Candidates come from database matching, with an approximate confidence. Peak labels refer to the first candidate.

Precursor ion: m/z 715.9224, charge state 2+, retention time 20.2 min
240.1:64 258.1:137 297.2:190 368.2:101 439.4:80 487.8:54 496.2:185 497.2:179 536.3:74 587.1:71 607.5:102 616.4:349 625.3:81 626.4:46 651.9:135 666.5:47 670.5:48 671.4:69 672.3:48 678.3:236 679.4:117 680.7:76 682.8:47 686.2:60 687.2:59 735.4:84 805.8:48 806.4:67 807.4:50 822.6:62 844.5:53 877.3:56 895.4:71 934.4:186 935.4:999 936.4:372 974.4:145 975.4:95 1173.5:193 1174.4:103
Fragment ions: {"625.3": "y7+", "895.4": "y10+ +AAK", "240.1": "b3+ +APA", "536.3": "b6+ +AKP", "607.5": "b7+ +A", "678.3": "b8+ +A", "806.4": "b9+ +K", "974.4": "b11+ +PA", "297.2": "y3-H2O+", "368.2": "y4-H2O+", "735.4": "y8-H2O+", "679.4": "b8+ isotope", "975.4": "b11+ isotope"}
Likeliest peptide: APAAKPAAKPAAAKAP
Match confidence: near certain
Molecular formula: C65H111N19O17; Calculated monoisotopic mass: 1429.8405 Da; Matched intensity: 27%; Bond coverage: 6 of 15; Neutral mass: 1429.830 Da; Order taken from the database: A1-A3, A4-P6, P10-A11, A12-P16

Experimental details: Biological source: Pseudomonas putida KT2440. Sample details: strain: KT2440; material: soluble cell lysate, Ni-Sepharose eluate; treatment: His6-PhaF bait pull-down; medium: M63 nitrogen-limited minimal medium with 15 mM sodium octanoate; time: 24 hours; extract: Ni-Sepharose affinity elution. For digestion, trypsin was used. Mass spectrometer LTQ Orbitrap Velos, fragmentation CID. Fragments were measured at unit resolution, so match them within 0.5 m/z.